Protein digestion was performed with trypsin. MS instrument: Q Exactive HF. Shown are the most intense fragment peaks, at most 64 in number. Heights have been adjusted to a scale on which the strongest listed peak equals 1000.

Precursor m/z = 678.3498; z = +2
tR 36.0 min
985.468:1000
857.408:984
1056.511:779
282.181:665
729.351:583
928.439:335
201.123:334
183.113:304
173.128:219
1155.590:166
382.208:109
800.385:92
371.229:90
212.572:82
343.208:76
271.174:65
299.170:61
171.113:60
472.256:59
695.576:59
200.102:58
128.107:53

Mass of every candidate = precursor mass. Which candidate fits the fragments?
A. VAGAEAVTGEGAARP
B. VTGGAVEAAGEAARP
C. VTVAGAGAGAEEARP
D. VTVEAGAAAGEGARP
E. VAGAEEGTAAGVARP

VTVAGAGAGAEEARP, option C.

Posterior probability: 99%
Assignments: int VA = 171.11 | a2 = 173.13 | b2-H2O = 183.11 | int AGA = 200.10 | b2 = 201.12 | b3-H2O = 282.18 | int VAGA = 299.17 | y3 = 343.21 | b4 = 371.23 | y4 = 472.26 | y7 = 729.35 | y8 = 800.39 | y9 = 857.41 | y10 = 928.44 | y11 = 985.47 | y12 = 1056.51 | y13 = 1155.59